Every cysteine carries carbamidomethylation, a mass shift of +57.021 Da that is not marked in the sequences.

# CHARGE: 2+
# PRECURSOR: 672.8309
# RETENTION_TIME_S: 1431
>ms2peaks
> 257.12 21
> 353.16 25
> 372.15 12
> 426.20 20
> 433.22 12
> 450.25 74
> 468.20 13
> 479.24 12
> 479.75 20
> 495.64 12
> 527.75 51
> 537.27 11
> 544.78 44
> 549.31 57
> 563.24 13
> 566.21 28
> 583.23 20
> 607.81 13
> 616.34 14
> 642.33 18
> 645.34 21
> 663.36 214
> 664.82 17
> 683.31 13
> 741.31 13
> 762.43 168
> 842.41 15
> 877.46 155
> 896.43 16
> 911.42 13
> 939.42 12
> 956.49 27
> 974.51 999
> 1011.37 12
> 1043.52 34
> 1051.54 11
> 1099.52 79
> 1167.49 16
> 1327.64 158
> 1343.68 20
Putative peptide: (+27.99)-DLNPDVNVFQR
Certainty: 85%
Lower-ranked matches: -
PTMs: formylation on the N-terminus | Monoisotopic mass: 1343.6470 Da | Precursor error: +0.2 ppm | Explained intensity: 75% | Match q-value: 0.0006 | Residues whose order the peaks leave open: D1-L2, F9-R11
What each peak is:
257.12: b2
426.20: int. NPDV
433.22: y3-NH3
450.25: y3
468.20: b4
479.24: y8-NH3(2+)
544.78: y9(2+)
549.31: y4
566.21: b5-NH3
583.23: b5
663.36: y5
762.43: y6
877.46: y7
956.49: y8-H2O
974.51: y8

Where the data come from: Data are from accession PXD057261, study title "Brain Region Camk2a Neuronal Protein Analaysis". The sample was sourced from Mus musculus. Recorded for this sample: extract: BONCAT-labelled protein enrichment (DBCO beads). The proteins were cleaved with trypsin. Spectrometer: timsTOF Pro.